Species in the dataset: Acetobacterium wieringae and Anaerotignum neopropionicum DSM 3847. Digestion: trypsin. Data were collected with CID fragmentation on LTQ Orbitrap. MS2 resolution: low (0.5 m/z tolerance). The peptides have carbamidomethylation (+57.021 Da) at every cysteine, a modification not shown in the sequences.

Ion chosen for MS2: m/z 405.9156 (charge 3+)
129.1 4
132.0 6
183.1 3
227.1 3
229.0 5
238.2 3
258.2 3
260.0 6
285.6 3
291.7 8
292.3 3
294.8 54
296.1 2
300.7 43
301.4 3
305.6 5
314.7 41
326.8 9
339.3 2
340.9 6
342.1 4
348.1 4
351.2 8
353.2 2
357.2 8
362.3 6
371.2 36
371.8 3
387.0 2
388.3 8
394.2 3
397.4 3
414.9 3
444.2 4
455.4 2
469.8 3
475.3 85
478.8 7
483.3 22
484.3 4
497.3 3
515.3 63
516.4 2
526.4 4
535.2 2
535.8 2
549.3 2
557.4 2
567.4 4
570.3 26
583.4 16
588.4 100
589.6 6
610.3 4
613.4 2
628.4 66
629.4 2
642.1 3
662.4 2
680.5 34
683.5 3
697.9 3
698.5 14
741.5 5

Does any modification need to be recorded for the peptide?
No, there is none to report.

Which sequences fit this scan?
SKVEAILSQLK, confident

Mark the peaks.
y3 at 388.3, y4 at 475.3, y5 at 588.4, y5++ at 294.8, y6++ at 351.2, b4 at 444.2, b5 at 515.3, b5++ at 258.2, b6 at 628.4, b6++ at 314.7, b7 at 741.5, b7++ at 371.2, b8++ at 414.9, b9++ at 478.8, y1-H2O at 129.1, y5-H2O at 570.3, b5 M+1 at 516.4, y5 M+1 at 589.6, b6 M+1 at 629.4

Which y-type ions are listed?
y3, y4, y5 and y6.